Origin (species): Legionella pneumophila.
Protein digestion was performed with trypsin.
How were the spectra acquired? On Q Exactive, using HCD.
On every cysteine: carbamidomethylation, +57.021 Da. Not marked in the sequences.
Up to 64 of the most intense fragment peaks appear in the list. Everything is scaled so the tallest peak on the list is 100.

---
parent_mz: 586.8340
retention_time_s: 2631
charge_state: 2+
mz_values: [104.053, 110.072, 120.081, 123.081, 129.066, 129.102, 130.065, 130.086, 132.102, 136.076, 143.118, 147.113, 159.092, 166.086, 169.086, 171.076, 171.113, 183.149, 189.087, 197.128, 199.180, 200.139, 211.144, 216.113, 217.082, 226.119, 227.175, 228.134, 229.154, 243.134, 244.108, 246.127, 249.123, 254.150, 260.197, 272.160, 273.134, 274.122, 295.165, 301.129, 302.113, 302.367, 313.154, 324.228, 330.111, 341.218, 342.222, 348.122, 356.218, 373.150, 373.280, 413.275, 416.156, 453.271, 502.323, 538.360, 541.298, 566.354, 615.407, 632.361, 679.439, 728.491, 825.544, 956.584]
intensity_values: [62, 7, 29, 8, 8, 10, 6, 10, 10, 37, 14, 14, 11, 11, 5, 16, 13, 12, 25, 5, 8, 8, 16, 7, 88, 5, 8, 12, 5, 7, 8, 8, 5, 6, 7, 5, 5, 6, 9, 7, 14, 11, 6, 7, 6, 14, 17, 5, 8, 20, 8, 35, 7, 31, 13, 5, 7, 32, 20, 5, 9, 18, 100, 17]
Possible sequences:
  TDMPLIEIIK 99%
Modified residues: none | Chemical formula: C53H93N11O16S | Theoretical neutral mass: 1171.6522 Da | Explained intensity: 60% | Neutral mass: 1171.653 Da
Peaks accounted for:
104.053,immonium M
129.102,y1-18
130.086,y1-17
147.113,y1
183.149,int(PL-28)
189.087,a2
199.180,int(LI-28)
211.144,int(PL)
217.082,b2
227.175,int(LI)
243.134,int(IE)
260.197,y2
324.228,int(PLI)
330.111,b3-18
348.122,b3
356.218,int(LIE)
373.280,y3
413.275,y7^2
453.271,int(PLIE)
502.323,y4
566.354,int(PLIEI)
615.407,y5
679.439,int(PLIEII)
728.491,y6
825.544,y7
956.584,y8